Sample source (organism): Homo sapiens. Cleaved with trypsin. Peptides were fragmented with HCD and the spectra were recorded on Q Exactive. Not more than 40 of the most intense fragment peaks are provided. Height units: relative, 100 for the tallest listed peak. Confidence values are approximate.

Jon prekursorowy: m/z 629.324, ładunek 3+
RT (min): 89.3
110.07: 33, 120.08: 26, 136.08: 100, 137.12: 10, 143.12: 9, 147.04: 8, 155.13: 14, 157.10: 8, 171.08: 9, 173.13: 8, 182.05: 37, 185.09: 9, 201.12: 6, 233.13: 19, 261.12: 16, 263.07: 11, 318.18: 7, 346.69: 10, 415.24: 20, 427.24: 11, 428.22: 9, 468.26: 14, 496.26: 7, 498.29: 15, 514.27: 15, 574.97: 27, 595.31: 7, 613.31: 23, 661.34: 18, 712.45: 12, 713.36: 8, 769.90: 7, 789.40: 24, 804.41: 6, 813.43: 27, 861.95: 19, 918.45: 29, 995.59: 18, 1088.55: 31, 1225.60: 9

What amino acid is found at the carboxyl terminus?
That is lysine (K).

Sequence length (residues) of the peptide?
Residue count: 19.

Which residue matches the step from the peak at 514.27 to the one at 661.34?
Taking the difference yields 147.07, in agreement with phenylalanine (F), residue mass 147.07.

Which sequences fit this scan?
YPSLSLHGIEGAFSGSGAK(+8.01)
Estimated confidence: 0.99
Alternative assignments: nothing close

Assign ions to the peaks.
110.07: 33 [imm. H], 120.08: 26 [imm. F], 136.08: 100 [imm. Y], 137.12: 10 [y1-H2O+], 143.12: 9 [?], 147.04: 8 [?], 155.13: 14 [y1+], 157.10: 8 [int PS-CO], 171.08: 9 [?], 173.13: 8 [int SL-CO], 182.05: 37 [?], 185.09: 9 [int PS], 201.12: 6 [int SL], 233.13: 19 [a2+], 261.12: 16 [b2+], 263.07: 11 [?], 318.18: 7 [?], 346.69: 10 [?], 415.24: 20 [?], 427.24: 11 [y5+], 428.22: 9 [b8++], 468.26: 14 [?], 496.26: 7 [y6-H2O+], 498.29: 15 [int PSLSL], 514.27: 15 [y6+], 574.97: 27 [y18+++], 595.31: 7 [?], 613.31: 23 [b12++], 661.34: 18 [y7+], 712.45: 12 [?], 713.36: 8 [y15++], 769.90: 7 [y16++], 789.40: 24 [y9+], 804.41: 6 [y17-H2O++], 813.43: 27 [y17++], 861.95: 19 [y18++], 918.45: 29 [y10+], 995.59: 18 [?], 1088.55: 31 [y12+], 1225.60: 9 [b12+]